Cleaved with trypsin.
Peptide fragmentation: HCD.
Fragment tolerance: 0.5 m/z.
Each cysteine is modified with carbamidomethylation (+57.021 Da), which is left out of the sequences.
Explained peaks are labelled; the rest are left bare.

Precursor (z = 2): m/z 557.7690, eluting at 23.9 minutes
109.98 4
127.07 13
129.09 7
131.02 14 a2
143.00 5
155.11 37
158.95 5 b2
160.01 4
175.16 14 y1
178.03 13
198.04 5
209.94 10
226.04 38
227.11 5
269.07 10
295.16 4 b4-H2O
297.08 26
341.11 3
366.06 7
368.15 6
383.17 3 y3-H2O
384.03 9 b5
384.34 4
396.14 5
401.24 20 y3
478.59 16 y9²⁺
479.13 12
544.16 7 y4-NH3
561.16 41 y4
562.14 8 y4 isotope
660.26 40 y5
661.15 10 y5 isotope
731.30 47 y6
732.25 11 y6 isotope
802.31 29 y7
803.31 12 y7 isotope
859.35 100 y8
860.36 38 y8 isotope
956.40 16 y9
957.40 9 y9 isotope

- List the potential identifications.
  {"SAPGAAVCPER": "99%"}

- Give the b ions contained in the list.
  b2 and b5.

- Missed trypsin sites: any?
  It has none.

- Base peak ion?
  That's y8 at m/z 859.35, in other words the last 8 residues (GAAVCPER), charge 1+.

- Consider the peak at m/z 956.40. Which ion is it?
  What appears at m/z 956.40 is y9, namely the last 9 residues (PGAAVCPER), charge 1+.